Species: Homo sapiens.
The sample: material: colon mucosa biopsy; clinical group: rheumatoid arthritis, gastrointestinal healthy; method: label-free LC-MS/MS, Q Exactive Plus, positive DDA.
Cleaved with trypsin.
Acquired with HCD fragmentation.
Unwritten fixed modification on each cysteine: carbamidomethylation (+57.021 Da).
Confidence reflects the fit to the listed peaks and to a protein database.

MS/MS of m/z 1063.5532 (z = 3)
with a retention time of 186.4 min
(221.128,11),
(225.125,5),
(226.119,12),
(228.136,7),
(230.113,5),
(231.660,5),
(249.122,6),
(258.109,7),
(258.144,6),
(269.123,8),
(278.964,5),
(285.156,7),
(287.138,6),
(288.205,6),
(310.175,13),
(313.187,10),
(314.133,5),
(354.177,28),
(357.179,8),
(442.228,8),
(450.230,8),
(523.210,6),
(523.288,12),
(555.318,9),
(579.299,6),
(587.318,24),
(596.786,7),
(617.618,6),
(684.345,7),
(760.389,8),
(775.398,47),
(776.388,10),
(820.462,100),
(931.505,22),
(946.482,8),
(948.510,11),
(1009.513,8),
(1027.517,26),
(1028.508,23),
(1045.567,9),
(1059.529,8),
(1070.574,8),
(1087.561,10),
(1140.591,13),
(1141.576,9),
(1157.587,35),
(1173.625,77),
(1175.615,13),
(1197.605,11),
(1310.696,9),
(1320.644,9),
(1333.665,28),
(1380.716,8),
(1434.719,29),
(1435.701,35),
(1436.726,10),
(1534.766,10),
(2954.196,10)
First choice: LAQEGSEVNVIGIGTSVVTCPQQPSLGGVYK as its M+1 isotope (90%)
Modifications: only the fixed ones; Elemental formula: C138H227N37O47S; Calculated monoisotopic mass: 3186.6231 Da; Intensity explained: 56%; Bond coverage: 13 of 30; Protein's organism: Homo sapiens; Residues the ladder does not order: L1-Q3, G5-V10, G14-V18, P21-Q22, P24-L26, G27-V29, Y30-K31
Fragment ions:
ion	m/z
y2+	310.175
y5+	523.288
y8+	820.462
y9+	948.510
y11+	1173.625
y11++	587.318
y12+	1333.665
y13+	1434.719
b3+	313.187
b4+	442.228
b10+	1027.517
b11+	1140.591
b12+	1197.605
b13+	1310.696
y4-NH3++	225.125
y9-NH3+	931.505
y10-NH3+	1059.529
b10-H2O+	1009.513
int(PQ)	226.119
int(GIG)	228.136
int(QE-CO)	230.113
int(QE)	258.109
int(SLG)	258.144
int(PQQ)	354.177